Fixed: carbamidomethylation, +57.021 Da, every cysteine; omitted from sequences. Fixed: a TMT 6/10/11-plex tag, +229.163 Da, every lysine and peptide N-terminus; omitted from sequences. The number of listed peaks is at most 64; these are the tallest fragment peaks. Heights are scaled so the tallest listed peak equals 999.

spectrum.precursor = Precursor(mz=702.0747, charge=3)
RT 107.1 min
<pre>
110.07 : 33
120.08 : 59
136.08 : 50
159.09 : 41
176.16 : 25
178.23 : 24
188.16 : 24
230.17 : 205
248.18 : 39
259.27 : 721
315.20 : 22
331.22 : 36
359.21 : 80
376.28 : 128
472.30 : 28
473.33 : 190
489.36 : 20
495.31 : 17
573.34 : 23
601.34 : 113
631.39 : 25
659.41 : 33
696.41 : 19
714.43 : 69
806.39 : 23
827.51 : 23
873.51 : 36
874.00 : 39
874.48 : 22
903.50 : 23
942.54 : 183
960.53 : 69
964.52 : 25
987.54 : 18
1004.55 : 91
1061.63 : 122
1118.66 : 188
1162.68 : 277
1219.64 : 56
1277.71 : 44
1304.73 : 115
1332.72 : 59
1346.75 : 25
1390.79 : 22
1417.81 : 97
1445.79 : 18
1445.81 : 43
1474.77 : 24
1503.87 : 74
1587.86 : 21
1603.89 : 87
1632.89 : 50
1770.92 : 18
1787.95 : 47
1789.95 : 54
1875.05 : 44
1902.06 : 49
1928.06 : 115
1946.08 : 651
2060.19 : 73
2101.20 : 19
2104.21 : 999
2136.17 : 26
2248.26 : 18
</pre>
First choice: unknown

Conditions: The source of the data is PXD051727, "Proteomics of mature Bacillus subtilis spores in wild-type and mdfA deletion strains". Sample from Bacillus subtilis PY79. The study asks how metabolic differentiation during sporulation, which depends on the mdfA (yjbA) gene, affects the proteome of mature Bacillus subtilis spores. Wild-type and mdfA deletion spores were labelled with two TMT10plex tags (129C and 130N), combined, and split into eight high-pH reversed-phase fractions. Sample conditions: strain: PY79; material: mature spores; extract: high pH reversed-phase peptide fraction; fraction: 5. The proteins underwent trypsin digestion. What were the spectra measured on? Orbitrap Fusion.